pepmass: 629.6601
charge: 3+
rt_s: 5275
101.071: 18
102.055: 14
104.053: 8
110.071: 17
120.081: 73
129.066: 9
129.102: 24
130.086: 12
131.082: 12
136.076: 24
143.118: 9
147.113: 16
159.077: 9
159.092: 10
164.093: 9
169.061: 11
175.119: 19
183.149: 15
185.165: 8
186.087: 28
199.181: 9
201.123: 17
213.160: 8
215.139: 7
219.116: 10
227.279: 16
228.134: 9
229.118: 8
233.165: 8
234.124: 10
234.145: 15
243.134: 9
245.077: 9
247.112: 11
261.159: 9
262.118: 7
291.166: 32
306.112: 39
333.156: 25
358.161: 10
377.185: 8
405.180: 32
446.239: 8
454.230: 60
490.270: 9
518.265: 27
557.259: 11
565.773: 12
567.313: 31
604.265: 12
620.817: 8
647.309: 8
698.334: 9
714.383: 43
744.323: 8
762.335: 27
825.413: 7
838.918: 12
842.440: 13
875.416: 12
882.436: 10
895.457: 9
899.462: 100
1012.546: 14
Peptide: SAM[+15.9949]VLEDLIGQFLYGSK
Match confidence: secure
Precursor error: +4.7 ppm
Matched intensity: 80%
Bonds covered: 15 of 16
Order not fixed by the main ion series: S1-A2
Peak annotations:
899.462,y8
120.081,Imm-F
454.230,y4
714.383,y6
306.112,b3
291.166,y3
405.180,b4
567.313,y5
186.087,internal GQ
762.335,b7
518.265,b5
333.156,internal GQF
136.076,Imm-Y
129.102,y1-H2O
101.071,Imm-Q
201.123,internal DL-CO
147.113,y1
234.145,y2
102.055,Imm-E
1012.546,y9
842.440,y7
130.086,y1-NH3
131.082,a2
875.416,b8
247.112,internal M[+15.9949]V
358.161,internal LED
219.116,internal M[+15.9949]V-CO
882.436,y8-NH3
159.077,b2
243.134,internal LE
245.077,internal ED
698.334,b7-CH4SO
490.270,a5
261.159,internal FL
185.165,internal VL-CO
104.053,Imm-M
377.185,a4
647.309,b6
744.323,b7-H2O
446.239,internal IGQF
213.160,internal VL
233.165,internal FL-CO
229.118,internal DL
215.139,internal LE-CO
825.413,y7-NH3

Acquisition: The proteins had been digested by trypsin. Fragmentation used: HCD.